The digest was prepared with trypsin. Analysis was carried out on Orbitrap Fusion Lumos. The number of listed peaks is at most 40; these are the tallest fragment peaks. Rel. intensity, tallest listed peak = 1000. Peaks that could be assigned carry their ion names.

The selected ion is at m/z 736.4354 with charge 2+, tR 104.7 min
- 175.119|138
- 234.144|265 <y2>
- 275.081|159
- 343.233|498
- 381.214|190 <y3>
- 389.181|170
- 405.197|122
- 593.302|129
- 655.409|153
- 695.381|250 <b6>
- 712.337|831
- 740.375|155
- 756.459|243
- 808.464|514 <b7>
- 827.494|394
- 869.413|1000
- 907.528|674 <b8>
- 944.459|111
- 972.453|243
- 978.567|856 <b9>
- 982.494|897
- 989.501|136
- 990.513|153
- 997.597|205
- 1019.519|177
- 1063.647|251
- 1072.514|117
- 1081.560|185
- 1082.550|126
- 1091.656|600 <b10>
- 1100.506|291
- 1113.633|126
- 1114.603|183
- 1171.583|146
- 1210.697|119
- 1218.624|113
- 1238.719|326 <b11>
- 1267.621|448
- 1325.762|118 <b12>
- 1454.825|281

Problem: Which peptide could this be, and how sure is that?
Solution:
- QRPIAEIVALFSK | confident
Further peaks fit a co-eluting peptide: VLHENFEIVEGIATAIQPVK [z=3] - y3 343.23, b5 593.30, y6 655.41, b6 740.38, y7 756.46, y8 827.49, b7 869.41, b8 982.49, y10 997.60, b9 1081.56, b11 1267.62